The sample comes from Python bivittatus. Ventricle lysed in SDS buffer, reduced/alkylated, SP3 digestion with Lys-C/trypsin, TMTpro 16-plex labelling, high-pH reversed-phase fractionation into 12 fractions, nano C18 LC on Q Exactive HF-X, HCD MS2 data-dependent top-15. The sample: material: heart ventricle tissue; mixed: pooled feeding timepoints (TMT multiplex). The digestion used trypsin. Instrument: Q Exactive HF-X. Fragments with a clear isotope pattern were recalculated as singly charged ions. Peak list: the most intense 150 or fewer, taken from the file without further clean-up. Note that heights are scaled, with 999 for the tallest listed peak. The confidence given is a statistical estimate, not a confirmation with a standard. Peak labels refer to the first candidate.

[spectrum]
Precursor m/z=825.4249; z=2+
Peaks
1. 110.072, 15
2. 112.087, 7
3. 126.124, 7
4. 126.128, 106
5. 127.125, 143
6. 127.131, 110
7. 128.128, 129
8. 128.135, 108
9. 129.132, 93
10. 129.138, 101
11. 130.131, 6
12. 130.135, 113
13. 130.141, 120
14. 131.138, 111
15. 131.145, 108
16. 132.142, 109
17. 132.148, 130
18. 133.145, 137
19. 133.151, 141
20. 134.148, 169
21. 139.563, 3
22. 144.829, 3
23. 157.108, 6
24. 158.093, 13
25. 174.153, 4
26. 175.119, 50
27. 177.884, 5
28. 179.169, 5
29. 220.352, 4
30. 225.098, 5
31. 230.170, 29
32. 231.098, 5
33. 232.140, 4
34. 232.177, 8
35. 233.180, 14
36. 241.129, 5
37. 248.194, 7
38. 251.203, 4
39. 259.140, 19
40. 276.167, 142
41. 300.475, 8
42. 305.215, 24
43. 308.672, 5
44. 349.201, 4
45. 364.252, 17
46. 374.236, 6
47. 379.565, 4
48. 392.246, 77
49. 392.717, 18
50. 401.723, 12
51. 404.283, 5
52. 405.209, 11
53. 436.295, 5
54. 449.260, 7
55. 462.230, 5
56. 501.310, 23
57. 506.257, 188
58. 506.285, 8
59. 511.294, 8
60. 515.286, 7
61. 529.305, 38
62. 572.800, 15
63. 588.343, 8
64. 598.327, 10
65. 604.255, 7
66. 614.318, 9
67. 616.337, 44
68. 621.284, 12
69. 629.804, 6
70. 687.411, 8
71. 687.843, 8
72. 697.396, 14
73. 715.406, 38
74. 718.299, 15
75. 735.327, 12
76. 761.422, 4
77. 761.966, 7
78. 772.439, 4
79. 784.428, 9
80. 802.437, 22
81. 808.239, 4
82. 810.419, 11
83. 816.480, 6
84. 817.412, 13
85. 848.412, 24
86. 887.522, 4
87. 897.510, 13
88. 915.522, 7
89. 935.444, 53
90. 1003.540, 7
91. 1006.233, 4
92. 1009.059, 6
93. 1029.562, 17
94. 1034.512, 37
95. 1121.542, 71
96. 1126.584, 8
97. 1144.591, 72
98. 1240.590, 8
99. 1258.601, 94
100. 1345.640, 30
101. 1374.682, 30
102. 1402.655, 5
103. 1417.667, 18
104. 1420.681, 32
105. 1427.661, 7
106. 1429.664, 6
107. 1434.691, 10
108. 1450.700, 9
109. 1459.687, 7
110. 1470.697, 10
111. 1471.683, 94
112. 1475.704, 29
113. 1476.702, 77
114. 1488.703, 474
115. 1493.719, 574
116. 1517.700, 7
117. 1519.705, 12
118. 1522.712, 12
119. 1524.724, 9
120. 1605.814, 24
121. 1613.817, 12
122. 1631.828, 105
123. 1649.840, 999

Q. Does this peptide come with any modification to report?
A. Yes - a TMTpro tag on the N-terminus.

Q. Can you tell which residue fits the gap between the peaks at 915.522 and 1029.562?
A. Taking the difference yields 114.040, in agreement with asparagine (N), residue mass 114.043.

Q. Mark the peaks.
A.
m/z 175.119: y1
m/z 276.167: y2
m/z 405.209: y3
m/z 506.257: y4
m/z 621.284: y5
m/z 735.327: y6
m/z 848.412: y7
m/z 935.444: y8
m/z 1034.512: y9
m/z 1121.542: y10
m/z 1258.601: y11
m/z 629.804: y11++
m/z 392.246: b1
m/z 529.305: b2
m/z 616.337: b3
m/z 715.406: b4
m/z 802.437: b5
m/z 915.522: b6
m/z 1029.562: b7
m/z 515.286: b7++
m/z 1144.591: b8
m/z 572.800: b8++
m/z 1374.682: b10
m/z 687.843: b10++
m/z 157.108: y1-H2O
m/z 158.093: y1-NH3
m/z 259.140: y2-NH3
m/z 604.255: y5-NH3
m/z 718.299: y6-NH3
m/z 1240.590: y11-H2O
m/z 511.294: b2-H2O
m/z 598.327: b3-H2O
m/z 697.396: b4-H2O
m/z 784.428: b5-H2O
m/z 897.510: b6-H2O
m/z 449.260: b6-H2O++
m/z 506.285: b7-H2O++
m/z 1126.584: b8-H2O
m/z 614.318: b9-H2O++
m/z 364.252: a1
m/z 501.310: a2
m/z 588.343: a3
m/z 687.411: a4
m/z 887.522: a6
m/z 1649.840: parent
m/z 110.072: imm. H
m/z 112.087: imm. R-NH3
m/z 305.215: intact tag
m/z 126.124: reporter ion
m/z 126.128: reporter ion
m/z 127.125: reporter ion
m/z 127.131: reporter ion
m/z 128.128: reporter ion
m/z 128.135: reporter ion
m/z 129.132: reporter ion
m/z 129.138: reporter ion
m/z 130.131: reporter ion
m/z 130.135: reporter ion
m/z 130.141: reporter ion
m/z 131.138: reporter ion
m/z 131.145: reporter ion
m/z 132.142: reporter ion
m/z 132.148: reporter ion
m/z 133.145: reporter ion
m/z 133.151: reporter ion
m/z 134.148: reporter ion

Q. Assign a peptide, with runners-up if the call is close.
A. [+304.2071]-SHSVSLNDTETR
Estimated probability: 99%

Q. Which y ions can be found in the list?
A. y1, y2, y3, y4, y5, y6, y7, y8, y9, y10 and y11.

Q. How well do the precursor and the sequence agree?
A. Computed m/z 825.4243, giving +0.7 ppm error.

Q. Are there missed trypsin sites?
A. Count: 0.